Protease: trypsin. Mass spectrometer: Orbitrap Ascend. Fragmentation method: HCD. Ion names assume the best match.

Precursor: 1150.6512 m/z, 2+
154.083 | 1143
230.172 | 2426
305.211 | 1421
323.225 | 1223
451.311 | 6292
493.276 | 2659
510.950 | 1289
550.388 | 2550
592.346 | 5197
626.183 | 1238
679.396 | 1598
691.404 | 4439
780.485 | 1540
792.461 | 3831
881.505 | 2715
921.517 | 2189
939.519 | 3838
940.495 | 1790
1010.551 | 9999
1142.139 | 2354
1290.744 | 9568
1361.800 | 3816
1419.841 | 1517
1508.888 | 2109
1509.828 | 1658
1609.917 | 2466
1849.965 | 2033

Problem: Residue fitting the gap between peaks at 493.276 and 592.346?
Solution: A gap of 99.070 fits valine (V), residue mass 99.068.

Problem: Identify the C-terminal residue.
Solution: It is lysine (K).

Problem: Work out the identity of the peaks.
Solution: 451.31 y1 +K[TMTpro], 550.39 y2 +V, 780.49 y4 +TE, 1290.74 y9, 1361.80 y10 +A, 1508.89 y11 +F, 1609.92 y12 +T, 493.28 b2 +[TMTpro]-GM, 592.35 b3 +V, 691.40 b4 +V, 792.46 b5 +T, 939.52 b6 +F, 1010.55 b7 +A, 921.52 b6-H2O, 1142.14 precursor-NH3++

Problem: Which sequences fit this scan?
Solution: {"[TMTpro]-GMVVTFAPVNVTTEVK[TMTpro]": "99%"}